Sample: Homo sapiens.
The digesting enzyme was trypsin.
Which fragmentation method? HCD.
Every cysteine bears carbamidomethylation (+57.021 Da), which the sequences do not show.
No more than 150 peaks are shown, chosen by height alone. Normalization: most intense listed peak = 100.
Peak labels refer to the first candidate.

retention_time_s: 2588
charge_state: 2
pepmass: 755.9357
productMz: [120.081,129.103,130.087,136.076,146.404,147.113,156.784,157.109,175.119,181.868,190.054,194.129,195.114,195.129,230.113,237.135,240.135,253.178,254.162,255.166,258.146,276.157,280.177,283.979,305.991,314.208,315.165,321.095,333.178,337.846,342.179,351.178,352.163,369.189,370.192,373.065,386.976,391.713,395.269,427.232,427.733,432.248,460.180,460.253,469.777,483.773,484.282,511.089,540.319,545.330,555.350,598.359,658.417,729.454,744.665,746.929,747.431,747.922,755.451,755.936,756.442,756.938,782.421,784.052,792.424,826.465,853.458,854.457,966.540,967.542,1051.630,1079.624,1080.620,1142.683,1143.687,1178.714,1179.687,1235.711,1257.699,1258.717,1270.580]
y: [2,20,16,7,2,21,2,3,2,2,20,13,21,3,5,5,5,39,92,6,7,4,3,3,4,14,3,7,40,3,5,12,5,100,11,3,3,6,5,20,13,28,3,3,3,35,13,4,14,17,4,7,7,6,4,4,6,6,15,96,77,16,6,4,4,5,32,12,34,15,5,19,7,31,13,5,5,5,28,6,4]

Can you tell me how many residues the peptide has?
Residue count: 15.

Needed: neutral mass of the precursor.
A neutral mass of 1509.857 Da follows from (m/z − 1.00728) × 2.

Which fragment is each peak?
147.113: y1
276.157: y2
333.178: y3
432.248: y4
545.330: y5
658.417: y6
729.454: y7
1142.683: y12
1257.699: y13
254.162: b2
369.189: b3
342.179: b7++
782.421: b8
391.713: b8++
853.458: b9
427.232: b9++
966.540: b10
483.773: b10++
1079.624: b11
540.319: b11++
1235.711: b13
129.103: y1-H2O
130.087: y1-NH3
258.146: y2-H2O
315.165: y3-H2O
237.135: b2-NH3
351.178: b3-H2O
352.163: b3-NH3
1051.630: a11
746.929: precursor-H2O++
755.936: precursor++
255.166: b2 isotope
370.192: b3 isotope
427.733: b9++ isotope
747.431: precursor-H2O++ isotope
756.442: precursor++ isotope
756.938: precursor++ 2nd isotope
854.457: b9 isotope
967.542: b10 isotope
1080.620: b11 isotope
1143.687: y12 isotope

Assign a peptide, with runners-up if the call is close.
- RPN(deam)GVSAVALLVGEK, probability 99%

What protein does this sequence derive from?
Splicing factor C9orf78 (C9orf78, Q9NZ63), residues 43 to 57.

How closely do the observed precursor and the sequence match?
Taking 755.9330 as the calculated m/z, the error equals +3.5 ppm.